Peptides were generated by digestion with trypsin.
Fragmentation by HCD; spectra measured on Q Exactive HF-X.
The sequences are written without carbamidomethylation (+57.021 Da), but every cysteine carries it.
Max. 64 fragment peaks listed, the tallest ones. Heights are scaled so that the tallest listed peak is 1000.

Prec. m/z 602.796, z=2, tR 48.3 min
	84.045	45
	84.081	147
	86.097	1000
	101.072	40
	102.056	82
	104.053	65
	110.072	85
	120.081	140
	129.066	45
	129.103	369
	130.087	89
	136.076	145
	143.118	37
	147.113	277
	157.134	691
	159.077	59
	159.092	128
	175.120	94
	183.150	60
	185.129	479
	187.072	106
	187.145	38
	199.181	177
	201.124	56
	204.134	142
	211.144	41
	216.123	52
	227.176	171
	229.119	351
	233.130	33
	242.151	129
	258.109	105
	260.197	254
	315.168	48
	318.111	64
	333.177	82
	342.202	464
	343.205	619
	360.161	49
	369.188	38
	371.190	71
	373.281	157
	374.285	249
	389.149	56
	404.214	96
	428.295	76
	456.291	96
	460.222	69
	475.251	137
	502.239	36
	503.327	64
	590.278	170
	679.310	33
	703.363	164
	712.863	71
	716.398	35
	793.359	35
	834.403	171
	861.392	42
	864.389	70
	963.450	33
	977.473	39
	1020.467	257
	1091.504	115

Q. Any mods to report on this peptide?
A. No, nothing to report.

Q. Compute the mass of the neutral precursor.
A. Take the m/z, subtract 1.00728, multiply what remains by 2, and you get 1203.577 Da.

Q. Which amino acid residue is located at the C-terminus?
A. Lysine (K)

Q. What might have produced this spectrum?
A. LAGEMLDAAEGK
ID confidence: 0.99
Alternatives: none

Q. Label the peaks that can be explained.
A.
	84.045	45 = imm. E-18
	84.081	147 = imm. K-17
	86.097	1000 = imm. L/I
	101.072	40 = int(AG-28)
	102.056	82 = imm. E
	104.053	65 = imm. M
	110.072	85 = unassigned
	120.081	140 = unassigned
	129.066	45 = int(AG)
	129.103	369 = y1-18
	130.087	89 = y1-17
	136.076	145 = unassigned
	143.118	37 = unassigned
	147.113	277 = y1
	157.134	691 = a2
	159.077	59 = int(GE-28)
	159.092	128 = unassigned
	175.120	94 = unassigned
	183.150	60 = unassigned
	185.129	479 = b2
	187.072	106 = int(GE)
	187.145	38 = unassigned
	199.181	177 = unassigned
	201.124	56 = int(LD-28)
	204.134	142 = y2
	211.144	41 = unassigned
	216.123	52 = unassigned
	227.176	171 = unassigned
	229.119	351 = int(LD)
	233.130	33 = unassigned
	242.151	129 = b3
	258.109	105 = int(AGE)
	260.197	254 = unassigned
	315.168	48 = y3-18
	318.111	64 = int(GEM)
	333.177	82 = y3
	342.202	464 = unassigned
	343.205	619 = unassigned
	360.161	49 = int(MLD)
	369.188	38 = unassigned
	371.190	71 = b4
	373.281	157 = unassigned
	374.285	249 = unassigned
	389.149	56 = int(AGEM)
	404.214	96 = y4
	428.295	76 = unassigned
	456.291	96 = unassigned
	460.222	69 = unassigned
	475.251	137 = y5
	502.239	36 = b5
	503.327	64 = unassigned
	590.278	170 = y6
	679.310	33 = unassigned
	703.363	164 = y7
	712.863	71 = unassigned
	716.398	35 = unassigned
	793.359	35 = unassigned
	834.403	171 = y8
	861.392	42 = unassigned
	864.389	70 = unassigned
	963.450	33 = y9
	977.473	39 = unassigned
	1020.467	257 = y10
	1091.504	115 = y11

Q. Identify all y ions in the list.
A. y1, y2, y3, y4, y5, y6, y7, y8, y9, y10 and y11.

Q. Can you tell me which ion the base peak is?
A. m/z 86.097 is due to imm. L/I, that is, the immonium ion of leucine or isoleucine.

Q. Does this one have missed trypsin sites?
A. There are none.

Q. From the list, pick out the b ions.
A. b2, b3, b4 and b5.